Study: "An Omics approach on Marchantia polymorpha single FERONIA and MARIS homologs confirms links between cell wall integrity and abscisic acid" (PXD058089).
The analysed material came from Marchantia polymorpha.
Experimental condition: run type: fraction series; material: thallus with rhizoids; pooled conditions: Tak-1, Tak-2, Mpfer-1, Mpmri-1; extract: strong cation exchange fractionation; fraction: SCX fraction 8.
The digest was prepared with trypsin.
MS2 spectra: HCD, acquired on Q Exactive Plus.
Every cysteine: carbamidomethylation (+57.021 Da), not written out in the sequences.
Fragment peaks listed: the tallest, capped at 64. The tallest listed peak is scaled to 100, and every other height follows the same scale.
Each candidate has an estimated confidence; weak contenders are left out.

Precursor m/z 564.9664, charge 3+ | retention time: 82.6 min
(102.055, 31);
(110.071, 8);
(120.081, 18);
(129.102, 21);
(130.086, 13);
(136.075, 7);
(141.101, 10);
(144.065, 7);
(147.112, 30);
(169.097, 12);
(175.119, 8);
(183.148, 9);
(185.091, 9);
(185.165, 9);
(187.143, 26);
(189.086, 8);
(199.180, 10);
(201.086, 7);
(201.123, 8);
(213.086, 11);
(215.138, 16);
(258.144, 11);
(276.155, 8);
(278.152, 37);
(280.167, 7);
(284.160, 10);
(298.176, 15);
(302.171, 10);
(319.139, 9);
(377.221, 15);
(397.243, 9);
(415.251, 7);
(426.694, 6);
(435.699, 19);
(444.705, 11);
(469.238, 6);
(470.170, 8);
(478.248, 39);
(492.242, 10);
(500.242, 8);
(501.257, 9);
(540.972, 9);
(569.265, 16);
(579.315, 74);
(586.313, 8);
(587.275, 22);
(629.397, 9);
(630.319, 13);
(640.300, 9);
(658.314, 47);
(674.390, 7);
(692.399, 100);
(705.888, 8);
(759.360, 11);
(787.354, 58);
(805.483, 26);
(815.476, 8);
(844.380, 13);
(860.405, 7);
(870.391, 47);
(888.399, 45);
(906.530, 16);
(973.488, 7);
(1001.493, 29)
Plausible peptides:
1. ERDVSAETLLTTVMK | 99%
Mods: none
Calculated monoisotopic mass: 1691.8764 Da
Error: +0.6 ppm
Share of listed intensity explained: 74%
Backbone bonds with an ion: 10 of 14
Residues whose order the peaks leave open: E1-V4
Annotated peaks:
(102.055, 31) a1;
(110.071, 8) ?;
(120.081, 18) ?;
(129.102, 21) y1-H2O;
(130.086, 13) y1-NH3;
(136.075, 7) ?;
(141.101, 10) ?;
(144.065, 7) ?;
(147.112, 30) y1;
(169.097, 12) ?;
(175.119, 8) ?;
(183.148, 9) ?;
(185.091, 9) ?;
(185.165, 9) ?;
(187.143, 26) int. TL-CO;
(189.086, 8) ?;
(199.180, 10) ?;
(201.086, 7) int. AE;
(201.123, 8) int. TV;
(213.086, 11) ?;
(215.138, 16) int. TL;
(258.144, 11) int. VSA;
(276.155, 8) ?;
(278.152, 37) y2;
(280.167, 7) ?;
(284.160, 10) int. TTV-H2O;
(298.176, 15) ?;
(302.171, 10) int. TTV;
(319.139, 9) ?;
(377.221, 15) y3;
(397.243, 9) ?;
(415.251, 7) int. LTTV;
(426.694, 6) ?;
(435.699, 19) b8-H2O^2+;
(444.705, 11) b8^2+;
(469.238, 6) ?;
(470.170, 8) ?;
(478.248, 39) ?;
(492.242, 10) b9-H2O^2+;
(500.242, 8) b4;
(501.257, 9) ?;
(540.972, 9) ?;
(569.265, 16) b5-H2O;
(579.315, 74) y5;
(586.313, 8) ?;
(587.275, 22) b5;
(629.397, 9) ?;
(630.319, 13) a6;
(640.300, 9) b6-H2O;
(658.314, 47) b6;
(674.390, 7) y6-H2O;
(692.399, 100) y6;
(705.888, 8) ?;
(759.360, 11) a7;
(787.354, 58) b7;
(805.483, 26) y7;
(815.476, 8) ?;
(844.380, 13) ?;
(860.405, 7) a8;
(870.391, 47) b8-H2O;
(888.399, 45) b8;
(906.530, 16) y8;
(973.488, 7) a9;
(1001.493, 29) b9